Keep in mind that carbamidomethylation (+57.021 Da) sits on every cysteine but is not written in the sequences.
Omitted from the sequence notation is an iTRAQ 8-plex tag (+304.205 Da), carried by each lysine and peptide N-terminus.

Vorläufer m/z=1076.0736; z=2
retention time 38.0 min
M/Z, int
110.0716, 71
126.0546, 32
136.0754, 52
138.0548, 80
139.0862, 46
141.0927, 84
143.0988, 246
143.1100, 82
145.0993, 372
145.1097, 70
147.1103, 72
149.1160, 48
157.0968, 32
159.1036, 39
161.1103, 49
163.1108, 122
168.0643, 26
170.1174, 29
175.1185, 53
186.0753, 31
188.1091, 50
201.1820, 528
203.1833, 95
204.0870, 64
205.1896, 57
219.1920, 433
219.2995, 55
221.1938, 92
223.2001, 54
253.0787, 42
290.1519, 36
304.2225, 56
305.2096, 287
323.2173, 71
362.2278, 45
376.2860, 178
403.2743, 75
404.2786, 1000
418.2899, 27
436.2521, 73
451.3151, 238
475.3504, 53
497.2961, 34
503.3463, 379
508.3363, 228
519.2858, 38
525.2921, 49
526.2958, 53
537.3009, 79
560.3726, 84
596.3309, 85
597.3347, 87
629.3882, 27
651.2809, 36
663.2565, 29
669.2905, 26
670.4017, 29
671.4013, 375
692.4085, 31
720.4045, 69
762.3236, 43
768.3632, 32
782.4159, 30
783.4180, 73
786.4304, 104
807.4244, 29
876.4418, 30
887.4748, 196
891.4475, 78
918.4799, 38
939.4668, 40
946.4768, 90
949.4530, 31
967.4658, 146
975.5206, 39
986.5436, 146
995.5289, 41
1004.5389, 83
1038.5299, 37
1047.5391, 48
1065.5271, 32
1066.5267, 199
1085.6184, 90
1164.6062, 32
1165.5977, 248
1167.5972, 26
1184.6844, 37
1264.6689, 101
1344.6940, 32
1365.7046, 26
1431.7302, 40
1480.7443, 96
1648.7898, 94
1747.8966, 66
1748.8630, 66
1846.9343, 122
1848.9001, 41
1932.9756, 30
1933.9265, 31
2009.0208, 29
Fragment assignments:
y(1)+ +K	451.3151
y(2)+ +G	508.3363
y(3)+ +Y	671.4013
y(4)+ +D	786.4304
y(5)+ +T	887.4748
y(6)+ +V	986.5436
y(7)+ +V	1085.6184
y(8)+ +V	1184.6844
y(9)+ +C	1344.6940
y(10)+ +S	1431.7302
y(12)+ +GC	1648.7898
y(13)+ +V	1747.8966
b(1)+ +V	404.2786
b(2)+ +V	503.3463
b(3)+ +G	560.3726
b(4)+ +C	720.4045
b(5)+ +S	807.4244
b(6)+ +C	967.4658
b(7)+ +V	1066.5267
b(8)+ +V	1165.5977
b(9)+ +V	1264.6689
b(10)+ +T	1365.7046
b(11)+ +D	1480.7443
b(6)-H2O+	949.4530
a(1)+	376.2860
a(2)+	475.3504
a(4)+	692.4085
a(6)+	939.4668
a(7)+	1038.5299
internal VG	157.0968
Imm-Y	136.0754
whole tag	305.2096
Potential peptides:
1. VVGCSCVVVTDYGK - 0.99
Modifications: only the fixed ones; Molecular formula: C79[13C]14H155N23[15N]2O28S2; Theoretical neutral mass: 2150.1325 Da; Matched intensity: 49%; Bond coverage: 13 of 13; Source protein: 40S ribosomal protein S12 (C7M84_000487, A0A423TWD2); Residues: 77-90

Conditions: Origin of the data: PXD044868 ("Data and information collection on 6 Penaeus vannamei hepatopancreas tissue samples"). The biological material was derived from Penaeus vannamei. The sample: material: hepatopancreas; treatment: white spot syndrome virus infection; time: 12 h post infection. The proteins underwent trypsin digestion. Note that the instrument was Q Exactive HF.